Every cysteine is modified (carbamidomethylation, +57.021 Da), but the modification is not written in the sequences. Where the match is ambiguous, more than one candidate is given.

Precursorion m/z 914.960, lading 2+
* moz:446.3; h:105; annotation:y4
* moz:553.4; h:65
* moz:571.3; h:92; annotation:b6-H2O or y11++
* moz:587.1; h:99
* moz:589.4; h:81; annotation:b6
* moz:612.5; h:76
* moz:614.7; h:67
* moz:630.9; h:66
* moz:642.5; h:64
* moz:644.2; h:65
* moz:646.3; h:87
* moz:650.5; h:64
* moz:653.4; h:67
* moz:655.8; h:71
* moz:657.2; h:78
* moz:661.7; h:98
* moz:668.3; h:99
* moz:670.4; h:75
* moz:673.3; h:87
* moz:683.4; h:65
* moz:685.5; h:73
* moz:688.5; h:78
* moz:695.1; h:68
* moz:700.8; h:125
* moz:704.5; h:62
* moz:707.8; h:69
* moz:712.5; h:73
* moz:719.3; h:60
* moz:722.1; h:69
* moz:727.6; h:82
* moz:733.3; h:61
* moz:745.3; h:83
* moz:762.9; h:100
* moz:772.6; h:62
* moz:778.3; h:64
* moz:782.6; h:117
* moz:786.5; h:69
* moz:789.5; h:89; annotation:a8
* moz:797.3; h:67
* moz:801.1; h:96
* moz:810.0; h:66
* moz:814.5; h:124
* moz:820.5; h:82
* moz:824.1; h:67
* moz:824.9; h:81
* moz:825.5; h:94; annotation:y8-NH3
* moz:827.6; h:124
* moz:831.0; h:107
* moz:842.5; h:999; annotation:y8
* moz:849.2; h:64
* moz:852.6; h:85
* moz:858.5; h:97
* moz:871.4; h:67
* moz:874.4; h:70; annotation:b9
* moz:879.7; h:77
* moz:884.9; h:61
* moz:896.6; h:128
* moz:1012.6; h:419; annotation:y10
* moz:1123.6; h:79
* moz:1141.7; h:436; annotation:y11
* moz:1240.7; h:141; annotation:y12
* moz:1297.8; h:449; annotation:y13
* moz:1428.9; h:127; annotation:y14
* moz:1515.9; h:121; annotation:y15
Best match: ELASMGVEGIPGIEGVDR
Confidence: 99%
Molecular formula: C77H129N21O28S
Calculated mass: 1827.9037 Da
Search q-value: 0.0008

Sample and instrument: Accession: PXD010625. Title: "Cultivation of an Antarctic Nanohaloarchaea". Sample details: run type: fraction series; organism: Candidatus Nanohaloarchaeum antarcticus with Halorubrum lacusprofundi (enrichment co-culture); material: cells (whole cell protein extract); extract: SDS-PAGE gel slice, in-gel trypsin digest; fraction: gel slice 175-315 kDa. The protease here was trypsin. Acquisition was done on Orbitrap Fusion Lumos. Fragments were measured at unit resolution, so match them within 0.5 m/z.